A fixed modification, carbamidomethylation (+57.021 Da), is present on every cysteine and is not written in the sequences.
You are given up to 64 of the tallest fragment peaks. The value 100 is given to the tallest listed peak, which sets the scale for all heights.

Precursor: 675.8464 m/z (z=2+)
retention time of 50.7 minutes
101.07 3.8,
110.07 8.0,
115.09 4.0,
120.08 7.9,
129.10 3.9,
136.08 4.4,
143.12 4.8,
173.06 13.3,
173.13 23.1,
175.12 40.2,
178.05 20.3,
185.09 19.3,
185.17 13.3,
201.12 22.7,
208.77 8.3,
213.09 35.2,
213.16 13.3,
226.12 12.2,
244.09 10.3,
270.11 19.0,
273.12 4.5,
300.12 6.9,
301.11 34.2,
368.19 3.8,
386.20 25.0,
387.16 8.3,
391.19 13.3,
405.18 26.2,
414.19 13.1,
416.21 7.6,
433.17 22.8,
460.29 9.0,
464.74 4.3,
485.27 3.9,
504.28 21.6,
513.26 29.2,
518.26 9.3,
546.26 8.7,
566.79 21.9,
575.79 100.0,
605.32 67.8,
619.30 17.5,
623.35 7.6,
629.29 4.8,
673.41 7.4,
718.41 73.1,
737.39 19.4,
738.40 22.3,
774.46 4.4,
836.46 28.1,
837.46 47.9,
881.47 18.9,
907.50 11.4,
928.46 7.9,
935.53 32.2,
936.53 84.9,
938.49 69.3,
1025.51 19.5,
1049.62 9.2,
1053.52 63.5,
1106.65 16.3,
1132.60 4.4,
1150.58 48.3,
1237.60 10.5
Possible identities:
#1 ISPDGYLTLTDR	99%
PTMs: none
Elemental formula: C59H95N15O21
Calculated mass: 1349.6827 Da
Mass error: -3.3 ppm
Share of listed intensity explained: 54%
Bond coverage: 10 of 11
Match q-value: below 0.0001
Species: Amycolatopsis mediterranei
Labelled peaks: immonium Y (136.08), int(DG) (173.06), a2 (173.13), y1 (175.12), int(SP) (185.09), b2 (201.12), int(PD) (213.09), int(PDG) (270.11), y2-NH3 (273.12), int(SPD) (300.12), y3 (391.19), int(PDGY) (433.17), y4 (504.28), y9-H2O^2 (518.26), int(PDGYL) (546.26), y10^2 (575.79), y5 (605.32), y11^2 (619.30), y6 (718.41), y7 (881.47), y8 (938.49), y9 (1053.52), y10 (1150.58), y11 (1237.60)

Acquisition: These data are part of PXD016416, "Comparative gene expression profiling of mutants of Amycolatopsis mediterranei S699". The biological source of the sample is Amycolatopsis mediterranei S699. The sample: material: cells. Digestion enzyme: trypsin. The peptides were measured on Q Exactive.